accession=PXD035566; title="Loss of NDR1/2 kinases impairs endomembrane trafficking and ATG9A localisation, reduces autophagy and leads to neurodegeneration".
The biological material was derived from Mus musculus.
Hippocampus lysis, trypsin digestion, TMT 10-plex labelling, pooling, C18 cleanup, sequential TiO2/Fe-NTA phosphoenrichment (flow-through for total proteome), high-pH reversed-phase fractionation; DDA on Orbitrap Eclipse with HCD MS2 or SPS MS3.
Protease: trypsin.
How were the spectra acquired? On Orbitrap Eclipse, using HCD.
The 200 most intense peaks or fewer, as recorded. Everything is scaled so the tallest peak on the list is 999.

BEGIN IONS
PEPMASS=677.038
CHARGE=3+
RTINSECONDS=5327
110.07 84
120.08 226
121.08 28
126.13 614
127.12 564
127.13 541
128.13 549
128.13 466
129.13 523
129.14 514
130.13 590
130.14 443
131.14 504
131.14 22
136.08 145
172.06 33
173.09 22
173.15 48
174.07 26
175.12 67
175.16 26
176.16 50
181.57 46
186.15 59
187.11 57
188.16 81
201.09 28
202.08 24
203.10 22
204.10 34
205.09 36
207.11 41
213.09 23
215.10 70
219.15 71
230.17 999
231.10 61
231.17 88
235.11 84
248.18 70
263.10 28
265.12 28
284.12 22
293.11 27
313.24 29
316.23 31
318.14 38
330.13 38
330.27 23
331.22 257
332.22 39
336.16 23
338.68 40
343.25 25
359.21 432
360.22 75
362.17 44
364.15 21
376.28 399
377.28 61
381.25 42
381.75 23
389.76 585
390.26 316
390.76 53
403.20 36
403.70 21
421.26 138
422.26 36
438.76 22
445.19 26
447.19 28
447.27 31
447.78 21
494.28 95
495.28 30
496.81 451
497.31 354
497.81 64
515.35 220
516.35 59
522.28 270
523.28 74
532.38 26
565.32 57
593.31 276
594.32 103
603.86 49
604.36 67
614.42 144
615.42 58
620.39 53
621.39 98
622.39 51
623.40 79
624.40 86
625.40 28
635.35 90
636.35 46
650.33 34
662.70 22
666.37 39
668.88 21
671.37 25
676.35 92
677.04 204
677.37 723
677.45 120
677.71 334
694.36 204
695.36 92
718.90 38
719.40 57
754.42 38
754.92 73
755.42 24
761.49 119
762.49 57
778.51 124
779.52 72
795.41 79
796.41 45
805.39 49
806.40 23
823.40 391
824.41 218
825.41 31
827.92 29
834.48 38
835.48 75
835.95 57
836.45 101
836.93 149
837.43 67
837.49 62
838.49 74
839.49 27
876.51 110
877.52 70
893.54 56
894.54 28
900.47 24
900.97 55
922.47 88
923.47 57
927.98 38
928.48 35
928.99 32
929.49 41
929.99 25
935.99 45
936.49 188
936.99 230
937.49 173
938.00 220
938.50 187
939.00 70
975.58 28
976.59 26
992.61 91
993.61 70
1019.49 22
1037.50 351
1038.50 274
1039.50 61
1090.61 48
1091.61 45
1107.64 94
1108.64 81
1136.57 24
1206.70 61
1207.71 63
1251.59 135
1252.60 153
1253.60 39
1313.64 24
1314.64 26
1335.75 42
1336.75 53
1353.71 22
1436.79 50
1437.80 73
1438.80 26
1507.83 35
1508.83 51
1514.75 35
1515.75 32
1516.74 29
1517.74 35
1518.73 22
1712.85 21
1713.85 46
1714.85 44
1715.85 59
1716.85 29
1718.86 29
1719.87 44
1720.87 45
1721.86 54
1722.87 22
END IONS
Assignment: (+229.16)-EYATEVDVDFVRK(+229.16) (confidence 99%)
Modifications: a TMT 6/10/11-plex tag on the N-terminus and a TMT 6/10/11-plex tag on K13
Theoretical neutral mass: 2028.0934 Da
Intensity explained: 74%
Bond coverage: 12 of 12
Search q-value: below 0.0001
Neutral mass: 2028.092 Da
Labelled peaks:
* 230.17 = intact tag
* 126.13 = tag reporter
* 130.13 = tag reporter
* 389.76 = y4²⁺
* 127.12 = tag reporter
* 128.13 = tag reporter
* 127.13 = tag reporter
* 129.13 = tag reporter
* 129.14 = tag reporter
* 131.14 = tag reporter
* 128.13 = tag reporter
* 496.81 = y6²⁺
* 130.14 = tag reporter
* 359.21 = b1
* 376.28 = y1
* 823.40 = b5
* 497.31 = y6²⁺ M+1
* 1037.50 = b7
* 390.26 = y4²⁺ M+1
* 593.31 = b3
* 1038.50 = b7 M+1
* 522.28 = b2
* 331.22 = a1
* 120.08 = imm. F
* 515.35 = y2-NH3
* 824.41 = b5 M+1
* 677.04 = precursor³⁺
* 694.36 = b4
* 1252.60 = b9 M+1
* 136.08 = imm. Y
* 614.42 = y3-NH3
* 1251.59 = b9
* 778.51 = y4
* 761.49 = y4-NH3
* 876.51 = y5-NH3
* 594.32 = b3 M+1
* 836.45 = y12²⁺ M+1
* 494.28 = a2
* 1107.64 = y7
* 695.36 = b4 M+1
* 992.61 = y6
* 922.47 = b6
* 231.17 = intact tag M+1
* 235.11 = int(YA)
* 1108.64 = y7 M+1
* 795.41 = a5
* 360.22 = b1 M+1
* 523.28 = b2 M+1
* 1437.80 = y10 M+1
* 779.52 = y4 M+1
* 215.10 = int(VD)
* 993.61 = y6 M+1
* 877.52 = y5-NH3 M+1
* 604.36 = y8²⁺ M+1
* 497.81 = y6²⁺ M+2
* 1207.71 = y8 M+1
* 377.28 = y1 M+1
* 231.10 = int(TE)
* 1206.70 = y8
* 1039.50 = b7 M+2
* 516.35 = y2-NH3 M+1
* 615.42 = y3-NH3 M+1
* 923.47 = b6 M+1
* 835.95 = y12²⁺
* 762.49 = y4-NH3 M+1
* 565.32 = a3
* 719.40 = y10²⁺ M+1
* 187.11 = int(VD-CO)
* 893.54 = y5
* 1336.75 = y9 M+1
* 390.76 = y4²⁺ M+2
* 1508.83 = y11 M+1
* 1436.79 = y10
* 603.86 = y8²⁺
* 805.39 = b5-H2O
* 1090.61 = y7-NH3
* 796.41 = a5 M+1
* 1091.61 = y7-NH3 M+1
* 362.17 = int(VDF)
* 381.25 = y4-NH3²⁺
* 1335.75 = y9
* 207.11 = int(YA-CO)
* 1253.60 = b9 M+2
* 332.22 = a1 M+1
* 666.37 = a4
* 318.14 = int(YAT-H2O)
* 718.90 = y10²⁺
* 330.13 = int(DVD)
* 754.42 = y11²⁺
* 1507.83 = y11
* 447.27 = y5²⁺
* 825.41 = b5 M+2
* 316.23 = y3²⁺
* 495.28 = a2 M+1
* 263.10 = int(DF)
* 121.08 = imm. F M+1
* 975.58 = y6-NH3
* 894.54 = y5 M+1
* 445.19 = int(TEVD)
* 1438.80 = y10 M+2
* 532.38 = y2
* 976.59 = y6-NH3 M+1
* 671.37 = precursor-NH3³⁺
* 1136.57 = b8
* 806.40 = b5-H2O M+1
* 336.16 = int(YAT)
* 213.09 = int(TE-H2O)
* 381.75 = y4-NH3²⁺ M+1
* 438.76 = y5-NH3²⁺
* 1019.49 = b7-H2O
* 203.10 = int(TE-CO)
* 131.14 = tag reporter
* 173.09 = int(AT)
* 447.78 = y5²⁺ M+1